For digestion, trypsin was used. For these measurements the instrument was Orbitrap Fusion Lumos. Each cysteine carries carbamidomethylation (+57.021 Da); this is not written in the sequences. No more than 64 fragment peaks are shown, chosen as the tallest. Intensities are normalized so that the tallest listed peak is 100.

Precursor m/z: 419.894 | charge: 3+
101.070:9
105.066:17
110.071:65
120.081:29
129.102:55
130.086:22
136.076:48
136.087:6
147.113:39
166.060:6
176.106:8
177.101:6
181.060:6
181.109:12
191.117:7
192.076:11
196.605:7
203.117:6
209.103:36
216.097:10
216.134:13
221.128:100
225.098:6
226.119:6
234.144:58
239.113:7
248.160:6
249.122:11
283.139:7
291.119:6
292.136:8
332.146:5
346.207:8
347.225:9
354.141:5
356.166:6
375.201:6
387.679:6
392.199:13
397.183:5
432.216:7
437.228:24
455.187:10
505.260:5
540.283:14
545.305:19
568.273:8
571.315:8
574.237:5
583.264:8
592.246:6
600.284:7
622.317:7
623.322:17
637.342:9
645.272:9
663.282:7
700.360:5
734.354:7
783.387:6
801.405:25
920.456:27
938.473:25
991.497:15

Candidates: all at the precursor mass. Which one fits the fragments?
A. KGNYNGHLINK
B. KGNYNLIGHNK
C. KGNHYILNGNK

C

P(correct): 0.99
Fragment assignments:
ion	m/z
Imm-H	110.071
y1-H2O	129.102
y1-NH3	130.086
Imm-Y	136.076
y1	147.113
b3-NH3	283.139
b5-NH3++	292.136
y4	432.216
b4	437.228
y5	545.305
b5-NH3	583.264
b5	600.284